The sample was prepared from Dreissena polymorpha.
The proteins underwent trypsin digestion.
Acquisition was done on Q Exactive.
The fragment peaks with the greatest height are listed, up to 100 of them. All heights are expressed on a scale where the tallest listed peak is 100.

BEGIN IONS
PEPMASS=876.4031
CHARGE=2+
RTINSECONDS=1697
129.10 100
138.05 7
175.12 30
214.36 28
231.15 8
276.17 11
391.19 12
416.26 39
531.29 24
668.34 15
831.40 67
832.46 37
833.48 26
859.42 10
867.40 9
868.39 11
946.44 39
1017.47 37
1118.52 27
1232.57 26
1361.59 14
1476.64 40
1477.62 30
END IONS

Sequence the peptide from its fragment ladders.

The precursor has m/z 876.4031 and charge 2+, which gives a neutral mass of 1750.792 Da.

Reading the y ions from the C-terminus, with water plus a proton (19.018) as the start:
y1 175.12: +156.10 = R
y3 416.26: +241.14 = a gap that fits L/I + Q (order open)
y4 531.29: +115.03 = D
y5 668.34: +137.05 = H
y6 831.40: +163.06 = Y
y7 946.44: +115.04 = D
y8 1017.47: +71.03 = A
y9 1118.52: +101.05 = T
y10 1232.57: +114.05 = N
y12 1476.64: +244.07 = a gap that fits D + E, or M(+15.99) + P (order open)
Final y -> MH+: 275.16 = a gap that fits F + K (order open)

b ions in order from the N-terminus, measured from a proton (1.007):
b2 276.17: +275.16 = a gap that fits F + K (order open)
b3 391.19: +115.02 = D

From b 391.19, y 1232.57 and the neutral mass: 129.05 = E

Together the steps give [gap 275.16]DENTADYHD[gap 241.14]R, with each open stretch written as its mass.

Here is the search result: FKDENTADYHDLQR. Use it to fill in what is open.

FK weighs 275.163, for the gap of 275.16.
LQ weighs 241.143, for the gap of 241.14.
Calculated mass 1750.791 Da; observed 1750.792 Da.

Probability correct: 99%
Fragment ions:
| m/z | ion |
|---|---|
| 831.40 | y6 |
| 1476.64 | y12 |
| 946.44 | y7 |
| 416.26 | y3 |
| 1017.47 | y8 |
| 175.12 | y1 |
| 1118.52 | y9 |
| 1232.57 | y10 |
| 531.29 | y4 |
| 668.34 | y5 |
| 1361.59 | y11 |
| 391.19 | b3 |
| 276.17 | b2 |
| 867.40 | prec-H2O 2+ |